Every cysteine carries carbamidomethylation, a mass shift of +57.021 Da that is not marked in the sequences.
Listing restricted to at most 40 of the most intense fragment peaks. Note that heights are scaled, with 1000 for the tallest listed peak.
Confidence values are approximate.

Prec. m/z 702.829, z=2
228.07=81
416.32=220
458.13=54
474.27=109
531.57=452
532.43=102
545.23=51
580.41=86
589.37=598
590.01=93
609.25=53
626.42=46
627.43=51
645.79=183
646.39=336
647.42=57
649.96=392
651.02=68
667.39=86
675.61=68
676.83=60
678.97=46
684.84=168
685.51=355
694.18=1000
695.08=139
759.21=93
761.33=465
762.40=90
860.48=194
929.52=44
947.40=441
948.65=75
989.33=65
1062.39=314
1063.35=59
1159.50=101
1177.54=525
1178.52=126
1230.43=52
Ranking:
1) NLDDSVDDDKLR [secure]
Theoretical neutral mass: 1403.6529 Da | Intensity explained: 78% | Cleavages seen: 9 of 11 | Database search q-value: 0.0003 | From protein: Polyadenylate-binding protein (Os09g0115400, Q6YYV1) | Protein positions: 328-339 | Neutral mass: 1403.643 Da | Stretches of unproven order: K10-L11
Fragment assignments:
* 694.18 = precursor-H2O++
* 589.37 = y10++
* 1177.54 = y10
* 761.33 = y6
* 531.57 = y4 or y9++
* 947.40 = y8
* 646.39 = y5
* 1062.39 = y9
* 416.32 = y3
* 860.48 = y7
* 645.79 = y11++
* 1178.52 = y10 isotope
* 474.27 = y8++
* 1159.50 = y10-H2O
* 759.21 = b7
* 762.40 = y6 isotope
* 580.41 = y10-H2O++
* 228.07 = b2
* 989.33 = b9
* 1063.35 = y9 isotope
* 647.42 = y5 isotope
* 458.13 = b4
* 1230.43 = b11
* 627.43 = b6-NH3
* 545.23 = b5
* 626.42 = b6-H2O
* 929.52 = y8-H2O

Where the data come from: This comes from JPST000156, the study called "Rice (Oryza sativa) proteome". Origin (species): Oryza sativa. The sample: material: undifferentiated cultured cells; extract: tryptic digest; fraction: IEF fraction 1. Digestion: trypsin. The experiment used LTQ Orbitrap as its mass spectrometer. MS2 resolution: low (0.5 m/z tolerance).